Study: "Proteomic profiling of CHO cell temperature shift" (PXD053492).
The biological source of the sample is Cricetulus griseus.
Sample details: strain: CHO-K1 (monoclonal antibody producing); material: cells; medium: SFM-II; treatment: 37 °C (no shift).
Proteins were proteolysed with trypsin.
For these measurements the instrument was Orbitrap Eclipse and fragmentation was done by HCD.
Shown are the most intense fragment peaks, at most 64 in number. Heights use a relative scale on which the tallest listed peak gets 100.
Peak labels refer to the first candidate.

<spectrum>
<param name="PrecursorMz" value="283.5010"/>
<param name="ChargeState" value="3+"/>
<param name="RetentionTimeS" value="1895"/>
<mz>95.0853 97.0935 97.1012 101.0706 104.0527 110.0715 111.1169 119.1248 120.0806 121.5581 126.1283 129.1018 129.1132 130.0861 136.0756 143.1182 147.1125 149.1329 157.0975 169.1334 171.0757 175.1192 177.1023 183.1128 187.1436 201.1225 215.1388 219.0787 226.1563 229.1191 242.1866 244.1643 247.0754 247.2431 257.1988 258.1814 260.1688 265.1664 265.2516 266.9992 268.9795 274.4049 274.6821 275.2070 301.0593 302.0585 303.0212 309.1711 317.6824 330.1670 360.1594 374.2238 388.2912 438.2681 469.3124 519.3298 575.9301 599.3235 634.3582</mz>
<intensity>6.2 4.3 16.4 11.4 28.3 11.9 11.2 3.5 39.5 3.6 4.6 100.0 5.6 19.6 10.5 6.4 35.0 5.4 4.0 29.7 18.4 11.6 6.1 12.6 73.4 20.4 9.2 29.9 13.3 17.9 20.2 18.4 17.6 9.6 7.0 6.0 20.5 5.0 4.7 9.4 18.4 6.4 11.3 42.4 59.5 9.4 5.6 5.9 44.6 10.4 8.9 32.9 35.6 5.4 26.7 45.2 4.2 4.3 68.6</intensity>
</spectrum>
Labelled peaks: 147.1125 y1 | 275.2070 y2 | 388.2912 y3 | 519.3298 y4 | 260.1688 y4²⁺ | 634.3582 y5 | 317.6824 y5²⁺ | 374.2238 y6²⁺ | 215.1388 b2 | 330.1670 b3 | 129.1018 y1-H2O | 130.0861 y1-NH3 | 257.1988 y2-H2O | 258.1814 y2-NH3 | 309.1711 y5-NH3²⁺ | 187.1436 a2 | 201.1225 int LD-CO | 219.0787 int DM-CO | 229.1191 int LD | 242.1866 int IK | 247.0754 int DM | 360.1594 int LDM | 104.0527 imm M
Likeliest peptide: TLDMIKK, 99%
Elemental formula: C37H69N9O11S; Monoisotopic mass: 847.4837 Da; Bond coverage: 6 of 6; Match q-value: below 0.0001; Species: Cricetulus griseus; Observed mass: 847.481 Da; Stretches of unproven order: none